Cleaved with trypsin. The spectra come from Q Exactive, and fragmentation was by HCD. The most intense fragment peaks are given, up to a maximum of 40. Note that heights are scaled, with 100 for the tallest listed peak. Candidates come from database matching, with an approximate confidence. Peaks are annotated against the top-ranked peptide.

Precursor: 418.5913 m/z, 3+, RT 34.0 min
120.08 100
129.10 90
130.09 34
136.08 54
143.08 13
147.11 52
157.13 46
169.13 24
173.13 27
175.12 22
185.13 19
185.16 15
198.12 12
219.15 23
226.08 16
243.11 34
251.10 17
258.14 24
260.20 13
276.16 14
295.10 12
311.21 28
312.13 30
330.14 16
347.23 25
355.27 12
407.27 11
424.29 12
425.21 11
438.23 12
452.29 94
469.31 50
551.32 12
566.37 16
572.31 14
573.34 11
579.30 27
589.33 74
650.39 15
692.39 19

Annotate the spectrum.
129.10 y1-18 | 130.09 y1-17 | 147.11 y1 | 169.13 b3-18^2+ | 260.20 y2 | 312.13 internal NQS-18 | 330.14 internal NQS | 347.23 y3 | 355.27 b3 | 425.21 internal NPVN | 452.29 b4-17 | 469.31 b4 | 566.37 b5 | 572.31 y5-17 | 589.33 y5

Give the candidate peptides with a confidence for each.
KLINPVNQSIK, 99%

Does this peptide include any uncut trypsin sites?
1, after K1.

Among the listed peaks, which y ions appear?
y1, y2, y3 and y5.

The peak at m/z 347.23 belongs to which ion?
The ion at m/z 347.23 is y3, corresponding to the last 3 residues (SIK), charge 1+.

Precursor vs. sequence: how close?
The calculated value is m/z 418.5907, and the resulting error is +1.4 ppm.